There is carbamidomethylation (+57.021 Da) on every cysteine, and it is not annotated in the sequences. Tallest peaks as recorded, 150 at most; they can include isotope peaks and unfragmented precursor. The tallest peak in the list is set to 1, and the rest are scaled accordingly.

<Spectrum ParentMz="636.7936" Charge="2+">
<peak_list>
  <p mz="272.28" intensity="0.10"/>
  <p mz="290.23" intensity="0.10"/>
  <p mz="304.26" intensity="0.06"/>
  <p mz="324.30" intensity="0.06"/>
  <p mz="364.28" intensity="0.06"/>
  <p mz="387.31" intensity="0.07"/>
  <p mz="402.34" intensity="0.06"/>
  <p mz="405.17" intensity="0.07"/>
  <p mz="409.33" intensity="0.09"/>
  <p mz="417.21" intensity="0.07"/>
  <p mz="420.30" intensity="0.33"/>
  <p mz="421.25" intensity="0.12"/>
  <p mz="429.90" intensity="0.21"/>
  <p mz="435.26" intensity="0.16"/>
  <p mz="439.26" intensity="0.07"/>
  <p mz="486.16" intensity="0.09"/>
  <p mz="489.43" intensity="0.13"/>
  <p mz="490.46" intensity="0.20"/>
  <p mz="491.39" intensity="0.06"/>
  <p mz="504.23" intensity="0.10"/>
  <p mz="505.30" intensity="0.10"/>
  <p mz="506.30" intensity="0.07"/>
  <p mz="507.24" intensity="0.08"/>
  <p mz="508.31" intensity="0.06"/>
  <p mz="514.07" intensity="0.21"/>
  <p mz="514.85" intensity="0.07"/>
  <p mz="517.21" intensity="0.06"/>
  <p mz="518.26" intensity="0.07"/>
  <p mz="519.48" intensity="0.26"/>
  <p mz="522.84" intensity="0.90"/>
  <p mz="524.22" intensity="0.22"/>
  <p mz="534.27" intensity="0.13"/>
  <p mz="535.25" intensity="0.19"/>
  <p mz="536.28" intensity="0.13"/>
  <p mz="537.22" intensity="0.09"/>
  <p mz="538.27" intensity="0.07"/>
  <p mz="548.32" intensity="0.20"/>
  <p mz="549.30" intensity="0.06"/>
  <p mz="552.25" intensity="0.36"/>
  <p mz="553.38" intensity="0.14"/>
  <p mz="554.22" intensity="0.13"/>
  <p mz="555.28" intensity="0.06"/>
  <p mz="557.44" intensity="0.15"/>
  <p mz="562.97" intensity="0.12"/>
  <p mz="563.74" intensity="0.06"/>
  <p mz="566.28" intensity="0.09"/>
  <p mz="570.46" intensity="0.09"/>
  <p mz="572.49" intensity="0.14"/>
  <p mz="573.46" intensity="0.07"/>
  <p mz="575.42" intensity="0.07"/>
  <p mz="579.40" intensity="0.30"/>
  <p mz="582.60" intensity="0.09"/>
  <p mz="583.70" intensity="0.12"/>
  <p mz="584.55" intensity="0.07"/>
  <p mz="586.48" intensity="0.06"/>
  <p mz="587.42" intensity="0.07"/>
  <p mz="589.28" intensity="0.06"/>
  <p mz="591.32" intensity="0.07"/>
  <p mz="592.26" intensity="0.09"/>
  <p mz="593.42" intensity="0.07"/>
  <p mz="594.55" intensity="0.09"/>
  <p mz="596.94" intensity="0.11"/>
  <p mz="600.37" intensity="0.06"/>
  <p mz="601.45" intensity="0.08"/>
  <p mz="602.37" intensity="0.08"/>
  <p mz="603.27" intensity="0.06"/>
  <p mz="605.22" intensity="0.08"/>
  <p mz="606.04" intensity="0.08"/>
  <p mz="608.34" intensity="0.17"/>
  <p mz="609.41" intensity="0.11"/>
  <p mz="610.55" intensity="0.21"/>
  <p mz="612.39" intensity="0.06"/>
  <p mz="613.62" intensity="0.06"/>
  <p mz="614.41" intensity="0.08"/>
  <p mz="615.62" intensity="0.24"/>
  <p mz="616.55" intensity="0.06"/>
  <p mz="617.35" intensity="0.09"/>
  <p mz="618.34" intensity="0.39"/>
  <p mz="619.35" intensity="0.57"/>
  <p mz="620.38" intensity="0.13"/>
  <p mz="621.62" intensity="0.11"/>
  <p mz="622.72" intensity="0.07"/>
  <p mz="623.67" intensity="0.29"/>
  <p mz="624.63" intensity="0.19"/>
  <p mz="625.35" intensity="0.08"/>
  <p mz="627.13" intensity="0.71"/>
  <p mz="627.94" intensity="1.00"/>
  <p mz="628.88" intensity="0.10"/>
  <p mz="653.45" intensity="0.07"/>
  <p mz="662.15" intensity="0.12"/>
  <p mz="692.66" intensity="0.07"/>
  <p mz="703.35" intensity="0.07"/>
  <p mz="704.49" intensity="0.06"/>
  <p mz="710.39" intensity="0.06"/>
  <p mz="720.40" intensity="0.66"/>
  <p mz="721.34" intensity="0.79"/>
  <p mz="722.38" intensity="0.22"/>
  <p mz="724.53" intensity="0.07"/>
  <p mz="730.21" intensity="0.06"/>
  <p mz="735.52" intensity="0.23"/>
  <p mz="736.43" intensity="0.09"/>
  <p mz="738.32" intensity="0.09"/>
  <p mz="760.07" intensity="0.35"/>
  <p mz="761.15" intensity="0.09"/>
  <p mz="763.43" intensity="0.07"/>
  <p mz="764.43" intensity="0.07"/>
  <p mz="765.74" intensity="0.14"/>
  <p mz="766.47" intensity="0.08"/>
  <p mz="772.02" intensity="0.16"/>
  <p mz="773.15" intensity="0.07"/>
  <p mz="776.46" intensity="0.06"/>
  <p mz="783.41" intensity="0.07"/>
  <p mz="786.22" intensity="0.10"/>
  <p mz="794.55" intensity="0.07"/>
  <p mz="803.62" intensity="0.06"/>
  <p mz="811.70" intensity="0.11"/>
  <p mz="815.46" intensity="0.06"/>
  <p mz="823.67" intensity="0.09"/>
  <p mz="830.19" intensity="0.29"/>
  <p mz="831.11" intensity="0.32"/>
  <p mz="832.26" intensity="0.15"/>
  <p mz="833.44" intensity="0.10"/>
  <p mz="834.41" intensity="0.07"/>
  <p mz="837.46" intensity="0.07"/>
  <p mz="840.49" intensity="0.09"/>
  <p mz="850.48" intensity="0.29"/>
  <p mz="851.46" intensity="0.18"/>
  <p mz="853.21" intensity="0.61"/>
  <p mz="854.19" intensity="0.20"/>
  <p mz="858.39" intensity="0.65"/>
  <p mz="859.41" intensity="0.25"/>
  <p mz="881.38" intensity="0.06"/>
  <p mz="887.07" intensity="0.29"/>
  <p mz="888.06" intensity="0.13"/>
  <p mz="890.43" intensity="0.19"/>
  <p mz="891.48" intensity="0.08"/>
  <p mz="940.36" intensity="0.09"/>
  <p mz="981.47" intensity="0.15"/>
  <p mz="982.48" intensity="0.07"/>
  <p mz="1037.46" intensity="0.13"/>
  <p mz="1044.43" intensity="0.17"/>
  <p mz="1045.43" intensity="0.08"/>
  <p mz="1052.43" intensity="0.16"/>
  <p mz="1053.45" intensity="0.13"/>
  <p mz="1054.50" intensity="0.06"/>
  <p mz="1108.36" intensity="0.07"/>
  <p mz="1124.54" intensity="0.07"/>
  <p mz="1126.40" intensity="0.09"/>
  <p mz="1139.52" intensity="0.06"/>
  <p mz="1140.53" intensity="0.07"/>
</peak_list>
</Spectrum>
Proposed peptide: DLWHWDSWK
Estimated probability: 99%
PTMs: none; Elemental formula: C62H77N15O15; Precursor mass error: +0.2 ppm; Bonds covered: 8 of 8; Measured neutral mass: 1271.573 Da
Peaks accounted for:
420.30 → y3
421.25 → y3 isotope
517.21 → y4-H2O
518.26 → y4-NH3
522.84 → y7++
534.27 → b4-H2O
535.25 → y4
552.25 → b4
553.38 → b4 isotope
579.40 → y8++
627.94 → precursor-H2O++
703.35 → y5-H2O
710.39 → a5
720.40 → b5-H2O
721.34 → y5
722.38 → y5 isotope
738.32 → b5
858.39 → y6
859.41 → y6 isotope
940.36 → b7
1044.43 → y7
1045.43 → y7 isotope
1108.36 → b8-H2O
1126.40 → b8
1139.52 → y8-H2O
1140.53 → y8-NH3

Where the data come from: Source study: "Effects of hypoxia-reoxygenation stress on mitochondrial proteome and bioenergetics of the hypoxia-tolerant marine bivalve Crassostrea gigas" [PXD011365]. The sample material stems from Magallana gigas. Sample conditions: material: gill mitochondria; extract: phosphoprotein-enriched mitochondrial proteins. For digestion, trypsin was used. Expect fragment mass errors of up to 0.5 m/z.